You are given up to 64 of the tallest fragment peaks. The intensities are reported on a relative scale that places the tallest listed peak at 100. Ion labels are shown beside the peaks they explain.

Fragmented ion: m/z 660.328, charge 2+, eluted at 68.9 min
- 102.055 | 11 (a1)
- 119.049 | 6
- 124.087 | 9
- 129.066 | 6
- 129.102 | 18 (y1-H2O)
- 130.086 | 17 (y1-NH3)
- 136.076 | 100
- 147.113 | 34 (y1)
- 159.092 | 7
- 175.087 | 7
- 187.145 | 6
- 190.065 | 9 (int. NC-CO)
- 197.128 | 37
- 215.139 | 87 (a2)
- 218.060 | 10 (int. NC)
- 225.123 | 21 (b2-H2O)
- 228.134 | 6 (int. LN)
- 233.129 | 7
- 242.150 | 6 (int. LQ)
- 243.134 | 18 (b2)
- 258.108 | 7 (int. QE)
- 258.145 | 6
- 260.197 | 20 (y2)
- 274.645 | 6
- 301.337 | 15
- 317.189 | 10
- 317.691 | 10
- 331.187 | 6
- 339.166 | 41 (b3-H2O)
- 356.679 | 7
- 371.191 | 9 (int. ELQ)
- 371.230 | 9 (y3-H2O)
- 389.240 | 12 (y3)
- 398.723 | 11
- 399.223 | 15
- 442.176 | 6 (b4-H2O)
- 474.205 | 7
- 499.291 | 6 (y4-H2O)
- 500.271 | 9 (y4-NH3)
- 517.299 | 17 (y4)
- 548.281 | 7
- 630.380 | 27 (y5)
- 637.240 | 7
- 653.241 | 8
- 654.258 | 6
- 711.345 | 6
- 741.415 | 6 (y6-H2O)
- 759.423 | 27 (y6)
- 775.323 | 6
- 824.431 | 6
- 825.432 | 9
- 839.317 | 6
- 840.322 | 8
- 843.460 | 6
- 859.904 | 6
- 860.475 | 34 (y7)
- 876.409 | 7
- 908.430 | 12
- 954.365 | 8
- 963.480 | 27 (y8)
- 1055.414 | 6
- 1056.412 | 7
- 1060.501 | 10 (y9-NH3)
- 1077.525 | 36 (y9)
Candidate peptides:
#1 ELNCTELQELK [very high, 99%]
Mods: none | Formula: C55H94N14O21S | Calculated mass: 1318.6439 Da | Matched intensity: 58% | Bonds covered: 9 of 10 | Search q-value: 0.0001 | From protein: TBC1 domain family member 24 (Tbc1d24, Q3UUG6)

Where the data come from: The specimen is from Mus musculus. Proteins were digested with trypsin. Instrument: Q Exactive HF, HCD.